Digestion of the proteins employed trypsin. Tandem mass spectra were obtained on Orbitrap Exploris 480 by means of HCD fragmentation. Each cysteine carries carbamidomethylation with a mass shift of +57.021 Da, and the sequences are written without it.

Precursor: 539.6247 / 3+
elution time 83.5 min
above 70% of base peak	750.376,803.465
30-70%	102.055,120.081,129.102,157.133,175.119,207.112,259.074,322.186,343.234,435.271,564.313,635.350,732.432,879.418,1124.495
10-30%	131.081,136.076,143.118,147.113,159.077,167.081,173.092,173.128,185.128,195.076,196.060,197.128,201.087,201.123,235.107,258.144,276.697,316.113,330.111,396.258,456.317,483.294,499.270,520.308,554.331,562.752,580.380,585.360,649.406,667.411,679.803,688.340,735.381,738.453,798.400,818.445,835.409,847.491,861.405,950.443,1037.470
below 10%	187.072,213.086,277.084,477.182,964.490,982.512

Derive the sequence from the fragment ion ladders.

The precursor at m/z 539.6247 with charge 3+ has a neutral mass of 1615.852 Da.

Starting from water plus a proton (19.018), the y series reads from the C-terminus:
y1 175.119: +156.101 = R
y2 322.186: +147.067 = F
y3 435.271: +113.085 = L/I
y4 564.313: +129.042 = E
y5 635.350: +71.037 = A
y6 750.376: +115.026 = D
y7 879.418: +129.042 = E
The gap from the last y ion to the whole peptide (MH+) is 737.44, which corresponds to unidentified residues

b-ion ladder, read starting at the N-terminus, from a single proton (1.007):
b2 185.128: +184.121 = perhaps A + L/I (order unknown)
b 580.380: +395.252 = unidentified residues
b 667.411: +87.031 = S
b 738.453: +71.042 = A
b 982.512: +244.059 = perhaps D + E (order unknown)

What the steps support is [184.121][395.252]SAEDAELFR; they leave the rest open. L is written for L/I.

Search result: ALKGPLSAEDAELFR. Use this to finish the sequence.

The gap of 184.121 is AL, calculated 184.121.
The gap of 395.252 is KGPL, calculated 395.253.
The whole peptide comes to 1615.857 Da, against 1615.852 measured.

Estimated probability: 99%
Fragment assignments: 102.055 [imm(E)], 120.081 [imm(F)], 131.081 [int. SA-CO], 157.133 [a2], 159.077 [int. SA], 173.092 [int. AE-CO], 173.128 [int. LS-CO], 175.119 [y1], 185.128 [b2], 187.072 [int. DA], 201.087 [int. AE], 201.123 [int. LS], 316.113 [int. AED], 322.186 [y2], 396.258 [int. LKGP], 435.271 [y3], 564.313 [y4], 580.380 [b6], 635.350 [y5], 649.406 [b7-H2O], 667.411 [b7], 738.453 [b8], 750.376 [y6], 861.405 [y7-H2O], 879.418 [y7], 982.512 [b10]
Probable second peptide in the scan: EM[Oxidation]AFELPVK (2+), giving 147.113 [y1], 277.084 [b2], 343.234 [y3], 456.317 [y4], 585.360 [y5], 732.432 [y6], 803.465 [y7]